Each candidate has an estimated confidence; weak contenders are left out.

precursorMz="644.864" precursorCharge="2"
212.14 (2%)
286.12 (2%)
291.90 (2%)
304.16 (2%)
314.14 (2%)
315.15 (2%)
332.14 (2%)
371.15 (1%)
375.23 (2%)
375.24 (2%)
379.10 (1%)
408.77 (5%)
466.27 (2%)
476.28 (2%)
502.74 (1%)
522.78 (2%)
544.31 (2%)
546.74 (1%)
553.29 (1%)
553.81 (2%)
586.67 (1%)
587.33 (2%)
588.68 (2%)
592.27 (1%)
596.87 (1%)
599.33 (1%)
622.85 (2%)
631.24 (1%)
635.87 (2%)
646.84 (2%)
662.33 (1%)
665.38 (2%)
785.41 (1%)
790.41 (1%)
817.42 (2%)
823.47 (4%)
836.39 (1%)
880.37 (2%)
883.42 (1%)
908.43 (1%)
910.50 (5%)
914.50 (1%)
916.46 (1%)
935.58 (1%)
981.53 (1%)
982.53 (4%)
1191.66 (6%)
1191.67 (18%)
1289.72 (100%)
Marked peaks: 375.23 [y3] | 476.28 [y4] | 823.47 [y7] | 910.50 [y8] | 981.53 [y9] | 1191.67 [y11] | 466.27 [b5] | 553.29 [b6] | 914.50 [b9] | 587.33 [y11-H2O(2+)] | 635.87 [precursor-H2O(2+)]
Likeliest peptide: PPLASSFITTVR
How sure: high, 99%
Formula: C59H97N15O17
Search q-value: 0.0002
Species: Caulobacter vibrioides

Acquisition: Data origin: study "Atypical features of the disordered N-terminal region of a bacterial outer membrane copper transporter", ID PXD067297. Species sampled: Caulobacter vibrioides NA1000. Conditions of this sample: strain: NA1000; medium: PYE. Protein digestion was performed with trypsin. The experiment used timsTOF Pro as its mass spectrometer.